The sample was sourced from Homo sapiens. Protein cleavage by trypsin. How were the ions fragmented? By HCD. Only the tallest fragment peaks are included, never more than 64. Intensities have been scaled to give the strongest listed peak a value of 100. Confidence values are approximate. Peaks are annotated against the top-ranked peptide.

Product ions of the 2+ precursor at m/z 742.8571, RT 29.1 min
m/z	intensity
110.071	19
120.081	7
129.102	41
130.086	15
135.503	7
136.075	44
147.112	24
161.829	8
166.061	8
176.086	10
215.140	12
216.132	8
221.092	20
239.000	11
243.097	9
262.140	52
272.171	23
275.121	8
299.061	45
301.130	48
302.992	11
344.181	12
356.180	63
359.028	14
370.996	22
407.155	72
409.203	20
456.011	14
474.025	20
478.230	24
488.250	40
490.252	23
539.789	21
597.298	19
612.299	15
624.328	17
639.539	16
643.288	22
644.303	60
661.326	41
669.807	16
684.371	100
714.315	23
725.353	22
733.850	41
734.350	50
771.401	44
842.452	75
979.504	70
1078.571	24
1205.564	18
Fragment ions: 110.07 immonium H | 120.08 immonium F | 129.10 y1-H2O+ | 130.09 y1-NH3+ | 136.08 immonium Y | 147.11 y1+ | 216.13 internal-SK | 221.09 b2+ | 262.14 y2+ | 407.16 b4+ | 409.20 y3+ | 478.23 internal-SKFD | 490.25 y8++ | 539.79 y9++ | 597.30 y10++ | 612.30 b11++ | 624.33 y5+ | 643.29 b6+ | 661.33 y12++ | 669.81 b12++ | 714.32 b7+ | 733.85 precursor-H2O++ | 734.35 precursor-NH3++ | 771.40 y6+ | 842.45 y7+ | 979.50 y8+ | 1078.57 y9+ | 1205.56 b11-H2O+
Rank 1: YGADVHAFSKFDK [confident]
Modifications: none | Elemental formula: C69H97N17O20 | Calculated mass: 1483.7096 Da | Cleavages seen: 11 of 12 | Source protein: GA-binding protein subunit beta-2 (GABPB2, Q8TAK5) | Location: 126-138 | Protein's organism: Homo sapiens | Measured neutral mass: 1483.700 Da | Order not shown by the fragments: S9-K10